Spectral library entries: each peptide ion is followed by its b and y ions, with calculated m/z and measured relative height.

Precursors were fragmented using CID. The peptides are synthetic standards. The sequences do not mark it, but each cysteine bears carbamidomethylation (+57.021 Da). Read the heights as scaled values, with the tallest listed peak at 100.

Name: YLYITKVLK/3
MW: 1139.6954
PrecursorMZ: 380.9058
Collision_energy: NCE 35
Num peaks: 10
147.113 3 y1
260.197 1 y2
277.155 14 b2
294.708 1 y5^2+
351.250 3 y6^2+
359.265 2 y3
432.781 100 y7^2+
489.323 24 y8^2+
588.408 6 y5
701.492 2 y6

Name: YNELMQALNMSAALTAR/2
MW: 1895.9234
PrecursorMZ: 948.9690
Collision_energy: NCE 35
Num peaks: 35
278.114 2 b2
347.204 29 y3
407.156 8 b3
410.721 2 y8^2+
460.288 31 y4
520.240 12 b4
524.284 11 y10^2+
531.325 41 y5
559.803 4 y11^2+
602.362 40 y6
623.832 6 y12^2+
651.281 15 b5
689.394 74 y7
745.895 4 y14^2+
779.339 26 b6
810.416 8 y15^2+
820.435 43 y8
850.376 34 b7
867.437 8 y16^2+
934.477 100 y9
963.460 12 b8
1047.562 68 y10
1077.503 18 b9
1118.599 79 y11
1208.544 33 b10
1246.657 62 y12
1295.576 15 b11
1366.613 10 b12
1377.698 37 y13
1437.650 17 b13
1490.782 8 y14
1550.734 30 b14
1619.824 1 y15
1651.782 8 b15
1722.819 4 b16

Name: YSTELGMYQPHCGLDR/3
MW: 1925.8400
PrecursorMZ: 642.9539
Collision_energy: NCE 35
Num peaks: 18
251.103 3 b2
427.701 7 y7^2+
481.193 3 b4
491.730 4 y8^2+
573.261 17 y9^2+
594.277 9 b5
620.282 3 y5
667.292 100 y11^2+
723.834 49 y12^2+
734.305 10 b12^2+
782.339 2 b7
788.356 18 y13^2+
838.880 48 y14^2+
854.394 11 y7
882.396 12 y15^2+
945.402 1 b8
982.452 2 y8
1073.461 1 b9

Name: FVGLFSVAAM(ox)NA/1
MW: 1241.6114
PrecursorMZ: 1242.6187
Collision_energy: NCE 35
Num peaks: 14
493.208 6 y5
564.318 1 b5
592.276 9 y6
651.350 4 b6
679.308 12 y7
750.419 13 b7
821.456 9 b8
826.376 9 y8
892.493 18 b9
939.460 9 y9
996.482 30 y10
1039.528 38 b10
1095.550 2 y11
1153.571 100 b11

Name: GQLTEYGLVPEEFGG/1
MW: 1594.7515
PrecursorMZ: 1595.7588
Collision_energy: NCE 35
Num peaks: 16
635.267 33 y6
692.325 1 b6
734.336 12 y7
847.420 3 y8
862.430 10 b8
904.441 6 y9
961.499 100 b9
1067.504 8 y10
1187.594 4 b11
1196.547 2 y11
1297.595 2 y12
1316.637 11 b12
1410.679 2 y13
1463.705 23 b13
1520.727 7 b14
1538.737 1 y14

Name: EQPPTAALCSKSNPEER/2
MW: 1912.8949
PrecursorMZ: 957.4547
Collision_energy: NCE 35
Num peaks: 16
304.162 1 y2
530.257 4 y4
644.300 2 y5
731.332 6 y6
780.378 1 y14^2+
828.904 100 y15^2+
859.427 1 y7
892.933 2 y16^2+
946.459 2 y8
1106.490 4 y9
1219.574 3 y10
1290.611 3 y11
1361.648 1 y12
1384.653 1 b13
1559.748 1 y14
1656.801 2 y15

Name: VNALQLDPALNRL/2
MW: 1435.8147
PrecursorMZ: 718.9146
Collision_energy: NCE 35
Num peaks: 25
214.119 3 b2
285.156 14 b3
288.203 4 y2
398.240 10 b4
399.727 1 y7^2+
402.246 14 y3
515.330 9 y4
520.298 2 y9^2+
526.298 16 b5
576.840 9 y10^2+
586.367 3 y5
612.359 6 y11^2+
639.382 25 b6
653.367 32 b12^2+
669.380 2 y12^2+
683.420 100 y6
754.409 44 b7
798.447 64 y7
911.531 50 y8
922.499 7 b9
1035.583 13 b10
1039.589 46 y9
1149.626 4 b11
1152.674 9 y10
1223.711 6 y11

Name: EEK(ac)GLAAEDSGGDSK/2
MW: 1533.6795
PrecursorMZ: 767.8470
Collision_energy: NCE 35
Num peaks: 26
234.145 2 y2
349.172 1 y3
406.193 2 y4
429.198 6 b3
463.215 9 y5
486.219 1 b4
550.247 14 y6
553.752 14 y12^2+
599.304 10 b5
638.804 42 y13^2+
665.274 27 y7
670.341 10 b6
703.326 3 y14^2+
741.378 7 b7
794.316 49 y8
865.353 88 y9
870.420 5 b8
936.391 100 y10
985.447 3 b9
1049.475 11 y11
1072.479 1 b10
1106.496 45 y12
1186.522 1 b12
1276.602 3 y13
1301.549 7 b13
1388.581 1 b14

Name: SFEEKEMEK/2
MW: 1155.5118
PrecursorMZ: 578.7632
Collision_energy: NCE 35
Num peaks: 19
235.108 40 b2
276.155 13 y2
364.150 20 b3
375.669 3 b6^2+
397.192 3 y6^2+
407.196 30 y3
441.189 7 b7^2+
461.713 43 y7^2+
493.193 27 b4
505.710 13 b8^2+
535.247 43 y8^2+
536.238 87 y4
621.288 17 b5
664.333 50 y5
750.330 40 b6
793.376 87 y6
881.371 27 b7
922.419 100 y7
1010.414 53 b8